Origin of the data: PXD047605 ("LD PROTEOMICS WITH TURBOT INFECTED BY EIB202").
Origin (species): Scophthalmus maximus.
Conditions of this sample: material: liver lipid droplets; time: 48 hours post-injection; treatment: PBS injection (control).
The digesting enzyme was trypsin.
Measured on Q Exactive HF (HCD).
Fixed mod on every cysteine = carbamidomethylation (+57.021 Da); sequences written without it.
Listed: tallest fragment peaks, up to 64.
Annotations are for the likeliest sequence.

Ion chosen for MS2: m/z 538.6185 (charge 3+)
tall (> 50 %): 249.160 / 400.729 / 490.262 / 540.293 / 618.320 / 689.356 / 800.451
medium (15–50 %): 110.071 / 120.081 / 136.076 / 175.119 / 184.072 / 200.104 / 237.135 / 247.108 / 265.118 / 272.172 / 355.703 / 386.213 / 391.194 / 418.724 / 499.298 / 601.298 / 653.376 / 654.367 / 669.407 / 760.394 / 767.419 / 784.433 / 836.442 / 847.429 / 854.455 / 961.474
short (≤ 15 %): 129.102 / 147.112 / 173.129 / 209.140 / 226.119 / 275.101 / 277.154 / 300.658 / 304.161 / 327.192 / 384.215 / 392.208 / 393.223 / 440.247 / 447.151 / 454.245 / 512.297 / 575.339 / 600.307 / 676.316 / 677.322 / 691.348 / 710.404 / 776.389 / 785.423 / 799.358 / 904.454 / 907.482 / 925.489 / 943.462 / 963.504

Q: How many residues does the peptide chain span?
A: Peptide length = 16 residues.

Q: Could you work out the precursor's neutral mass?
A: That works out to 1612.834 Da: (m/z − 1.00728) × 3.

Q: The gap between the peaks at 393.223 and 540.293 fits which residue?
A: The interval measures 147.070 and matches phenylalanine (F), residue mass 147.068.

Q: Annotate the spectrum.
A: 110.071 -> imm H | 120.081 -> imm F | 175.119 -> y1 | 200.104 -> internal AQ | 209.140 -> a2 | 237.135 -> b2 | 300.658 -> y5-H2O^2 | 304.161 -> y2 | 327.192 -> b6^2 | 355.703 -> b7^2 | 384.215 -> b8^2 | 391.194 -> y3 | 393.223 -> b4 | 418.724 -> b9-H2O^2 | 454.245 -> b10-H2O^2 | 490.262 -> y4 | 512.297 -> a5 | 540.293 -> b5 | 600.307 -> y5-H2O | 601.298 -> y5-NH3 | 618.320 -> y5 | 653.376 -> b6 | 689.356 -> y6 | 710.404 -> b7 | 760.394 -> y7 | 767.419 -> b8 | 836.442 -> b9-H2O | 847.429 -> y8 | 854.455 -> b9 | 904.454 -> y9 | 907.482 -> b10-H2O | 925.489 -> b10 | 943.462 -> y10-H2O | 961.474 -> y10

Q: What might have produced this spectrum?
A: HVVGFLGGSAAQVSER
P(correct): 0.99
Apparently also in the isolation window: EYDGLLNPR (2+, m/z 538.77): 272.172 -> y2 | 386.213 -> y3 | 499.298 -> y4 | 669.407 -> y6 | 784.433 -> y7